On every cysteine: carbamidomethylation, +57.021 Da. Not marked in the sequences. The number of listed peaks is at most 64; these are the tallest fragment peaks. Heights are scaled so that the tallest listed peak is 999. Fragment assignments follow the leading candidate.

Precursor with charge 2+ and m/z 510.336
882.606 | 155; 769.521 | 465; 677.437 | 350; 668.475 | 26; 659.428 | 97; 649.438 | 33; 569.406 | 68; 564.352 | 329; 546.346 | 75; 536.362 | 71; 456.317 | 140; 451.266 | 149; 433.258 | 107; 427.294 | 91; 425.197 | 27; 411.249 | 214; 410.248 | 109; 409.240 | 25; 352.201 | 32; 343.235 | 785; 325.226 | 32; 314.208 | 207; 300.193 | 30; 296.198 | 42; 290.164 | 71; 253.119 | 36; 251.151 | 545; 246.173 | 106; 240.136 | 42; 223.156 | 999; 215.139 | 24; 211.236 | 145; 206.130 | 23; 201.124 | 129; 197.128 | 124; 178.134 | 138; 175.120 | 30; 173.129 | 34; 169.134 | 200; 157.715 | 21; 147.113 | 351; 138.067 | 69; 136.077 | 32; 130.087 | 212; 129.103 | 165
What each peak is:
129.103 → y1-H2O+
130.087 → y1-NH3+
147.113 → y1+
169.134 → internal-PV-CO
173.129 → internal-TV-CO
197.128 → internal-PV
201.124 → internal-TV
215.139 → internal-IT
223.156 → a2+
251.151 → b2+
296.198 → internal-ITV-H2O
314.208 → internal-ITV
325.226 → y3-H2O+
343.235 → y3+
352.201 → b3+
427.294 → internal-ITVI
433.258 → b4-H2O+
451.266 → b4+
456.317 → y4+
546.346 → b5-H2O+
564.352 → b5+
569.406 → y5+
649.438 → a6+
659.428 → b6-H2O+
668.475 → y6+
677.437 → b6+
769.521 → y7+
882.606 → y8+
ID: HITVILPVK (confidence 0.99)
Mods: none
Theoretical neutral mass: 1018.6539 Da
Share of listed intensity explained: 83%
Bond coverage: 7 of 8
From protein: Glycosyl transferase WboA (wboA, Q57DE6)
Protein's organism: Brucella abortus
Observed mass: 1018.657 Da

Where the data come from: In terms of species, the sample is from Brucella abortus. Cleavage enzyme: trypsin. Measured on Q Exactive.